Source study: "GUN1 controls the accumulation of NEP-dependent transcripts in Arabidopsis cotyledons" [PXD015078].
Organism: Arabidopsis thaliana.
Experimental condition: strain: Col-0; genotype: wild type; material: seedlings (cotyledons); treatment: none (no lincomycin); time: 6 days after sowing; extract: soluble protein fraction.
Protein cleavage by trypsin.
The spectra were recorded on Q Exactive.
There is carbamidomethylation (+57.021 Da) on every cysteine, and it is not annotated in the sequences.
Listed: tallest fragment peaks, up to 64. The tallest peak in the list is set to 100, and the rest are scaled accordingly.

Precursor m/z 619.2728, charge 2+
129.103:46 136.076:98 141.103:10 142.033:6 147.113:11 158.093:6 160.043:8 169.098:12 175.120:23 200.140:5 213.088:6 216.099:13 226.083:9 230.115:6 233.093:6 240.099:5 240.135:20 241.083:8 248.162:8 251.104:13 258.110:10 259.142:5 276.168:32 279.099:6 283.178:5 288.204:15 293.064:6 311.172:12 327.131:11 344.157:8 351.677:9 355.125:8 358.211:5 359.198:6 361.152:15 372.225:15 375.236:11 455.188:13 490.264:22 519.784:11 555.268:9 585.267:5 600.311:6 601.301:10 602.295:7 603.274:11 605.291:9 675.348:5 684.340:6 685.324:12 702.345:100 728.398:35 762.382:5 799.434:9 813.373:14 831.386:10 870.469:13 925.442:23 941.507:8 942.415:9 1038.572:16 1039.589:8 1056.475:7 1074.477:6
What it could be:
1) YS(fo)QEPDNQTK 0.75
2) (fo)-YSQEPDNQTK 0.10
The doubt is over which residue is modified.
Precursor neutral mass: 1236.531 Da
Annotated peaks, assuming the first: y1 147.113; y2 248.162; y4 490.264; y5 605.291; y6 702.345; y6^2+ 351.677; y7 831.386; y9 1074.477; b2 279.099; y1-18 129.103; y3-18 358.211; y3-17 359.198; y6-18 684.340; y6-17 685.324; y7-18 813.373; y8-17 942.415; a2 251.104; internal PDN 327.131; internal NQT 344.157; internal PDNQ 455.188; immonium Y 136.076